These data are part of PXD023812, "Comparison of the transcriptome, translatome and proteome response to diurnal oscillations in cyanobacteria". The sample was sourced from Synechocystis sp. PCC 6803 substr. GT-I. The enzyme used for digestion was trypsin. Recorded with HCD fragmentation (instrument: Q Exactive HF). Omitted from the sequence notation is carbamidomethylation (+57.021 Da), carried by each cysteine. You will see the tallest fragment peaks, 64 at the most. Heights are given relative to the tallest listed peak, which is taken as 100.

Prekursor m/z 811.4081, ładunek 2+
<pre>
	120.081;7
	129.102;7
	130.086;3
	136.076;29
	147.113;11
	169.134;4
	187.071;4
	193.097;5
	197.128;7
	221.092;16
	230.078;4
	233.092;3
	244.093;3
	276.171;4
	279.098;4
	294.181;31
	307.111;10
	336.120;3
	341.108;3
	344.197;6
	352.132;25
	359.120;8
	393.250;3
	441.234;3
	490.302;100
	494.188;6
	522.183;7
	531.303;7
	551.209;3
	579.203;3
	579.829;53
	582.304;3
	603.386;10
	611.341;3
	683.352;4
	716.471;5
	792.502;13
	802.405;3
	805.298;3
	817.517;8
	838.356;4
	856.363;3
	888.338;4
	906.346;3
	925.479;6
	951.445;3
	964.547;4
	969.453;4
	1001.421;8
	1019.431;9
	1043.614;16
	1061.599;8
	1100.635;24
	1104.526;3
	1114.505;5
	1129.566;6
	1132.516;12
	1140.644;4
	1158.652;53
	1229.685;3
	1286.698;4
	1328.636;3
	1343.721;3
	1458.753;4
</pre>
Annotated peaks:
  147.113 y1 +K
  294.181 y2 +F
  393.250 y3 +V
  490.302 y4 +P
  603.386 y5 +I
  716.471 y6 +L
  817.517 y7 +T
  1043.614 y9 +PE
  1100.635 y10 +G
  1229.685 y11 +E
  1286.698 y12 +G
  1343.721 y13 +G
  1458.753 y14 +N(+0.98)
  279.098 b2 +YN(+0.98)
  336.120 b3 +G
  522.183 b5 +GE
  579.203 b6 +G
  805.298 b8 +PE
  906.346 b9 +T
  1019.431 b10 +L
  1132.516 b11 +I
  1328.636 b13 +PV
  129.102 y1-H2O
  130.086 y1-NH3
  276.171 y2-H2O
  888.338 b9-H2O
  1001.421 b10-H2O
  1114.505 b11-H2O
  494.188 a5
  551.209 a6
  1104.526 a11
  802.405 precursor-H2O++
  169.134 int(PV-CO)
  187.071 int(GE)
  197.128 int(PV)
  230.078 int(N(+0.98)GG)
  244.093 int(GGE)
  344.197 int(PVF)
  359.120 int(N(+0.98)GGE)
  441.234 int(PETL)
  120.081 immonium F
  136.076 immonium Y
Peptide call: YN(+0.98)GGEGPETLIPVFK (firm, 99%)
Precursor mass error: -1.2 ppm | Share of listed intensity explained: 62% | Bonds covered: 13 of 14 | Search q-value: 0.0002 | Measured neutral mass: 1620.802 Da